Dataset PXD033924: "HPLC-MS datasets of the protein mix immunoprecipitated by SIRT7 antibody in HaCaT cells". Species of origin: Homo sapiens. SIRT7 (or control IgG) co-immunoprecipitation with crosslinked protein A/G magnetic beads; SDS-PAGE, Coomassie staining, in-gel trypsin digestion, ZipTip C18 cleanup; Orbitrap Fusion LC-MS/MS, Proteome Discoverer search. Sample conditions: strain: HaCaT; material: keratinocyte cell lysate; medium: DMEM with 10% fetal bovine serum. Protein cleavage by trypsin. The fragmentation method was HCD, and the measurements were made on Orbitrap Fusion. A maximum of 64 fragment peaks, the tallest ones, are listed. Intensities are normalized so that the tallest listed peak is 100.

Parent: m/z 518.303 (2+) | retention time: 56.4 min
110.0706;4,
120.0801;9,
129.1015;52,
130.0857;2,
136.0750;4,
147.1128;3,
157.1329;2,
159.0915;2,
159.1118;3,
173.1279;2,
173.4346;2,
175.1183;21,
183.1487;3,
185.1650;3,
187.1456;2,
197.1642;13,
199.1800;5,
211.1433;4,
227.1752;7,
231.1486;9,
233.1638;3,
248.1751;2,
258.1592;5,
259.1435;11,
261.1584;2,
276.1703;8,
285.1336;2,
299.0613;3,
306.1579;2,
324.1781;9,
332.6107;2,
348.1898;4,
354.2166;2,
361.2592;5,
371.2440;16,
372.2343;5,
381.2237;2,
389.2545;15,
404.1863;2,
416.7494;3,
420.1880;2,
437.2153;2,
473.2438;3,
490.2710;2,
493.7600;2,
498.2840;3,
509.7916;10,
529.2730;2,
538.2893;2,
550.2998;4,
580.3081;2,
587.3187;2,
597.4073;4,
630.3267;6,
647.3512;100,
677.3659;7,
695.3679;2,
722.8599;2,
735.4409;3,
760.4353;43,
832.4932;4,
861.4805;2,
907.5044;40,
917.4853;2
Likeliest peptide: KFLPLFDR
Confidence in the match: 99%
Competing matches: none
Mods: none | Elemental formula: C51H78N12O11 | Bonds covered: 6 of 7 | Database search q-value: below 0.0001 | Taxon: Homo sapiens | Observed mass: 1034.591 Da | Stretches of unproven order: F6-D7
Identified fragments:
110.0706;4 (?),
120.0801;9 (immonium F),
129.1015;52 (?),
130.0857;2 (?),
136.0750;4 (?),
147.1128;3 (?),
157.1329;2 (?),
159.0915;2 (?),
159.1118;3 (?),
173.1279;2 (?),
173.4346;2 (?),
175.1183;21 (y(1)+),
183.1487;3 (int(LP-CO)),
185.1650;3 (?),
187.1456;2 (?),
197.1642;13 (?),
199.1800;5 (?),
211.1433;4 (int(LP)),
227.1752;7 (?),
231.1486;9 (?),
233.1638;3 (int(FL-CO)),
248.1751;2 (a(2)+),
258.1592;5 (b(2)-H2O+),
259.1435;11 (b(2)-NH3+),
261.1584;2 (int(FL)),
276.1703;8 (b(2)+),
285.1336;2 (?),
299.0613;3 (?),
306.1579;2 (?),
324.1781;9 (y(5)++),
332.6107;2 (?),
348.1898;4 (?),
354.2166;2 (?),
361.2592;5 (a(3)+),
371.2440;16 (b(3)-H2O+),
372.2343;5 (?),
381.2237;2 (?),
389.2545;15 (b(3)+),
404.1863;2 (?),
416.7494;3 (?),
420.1880;2 (y(3)-NH3+),
437.2153;2 (y(3)+),
473.2438;3 (?),
490.2710;2 (?),
493.7600;2 (?),
498.2840;3 (?),
509.7916;10 (prec-NH3++),
529.2730;2 (?),
538.2893;2 (?),
550.2998;4 (y(4)+),
580.3081;2 (?),
587.3187;2 (?),
597.4073;4 (?),
630.3267;6 (y(5)-NH3+),
647.3512;100 (y(5)+),
677.3659;7 (?),
695.3679;2 (?),
722.8599;2 (?),
735.4409;3 (?),
760.4353;43 (y(6)+),
832.4932;4 (?),
861.4805;2 (b(7)+),
907.5044;40 (y(7)+),
917.4853;2 (?)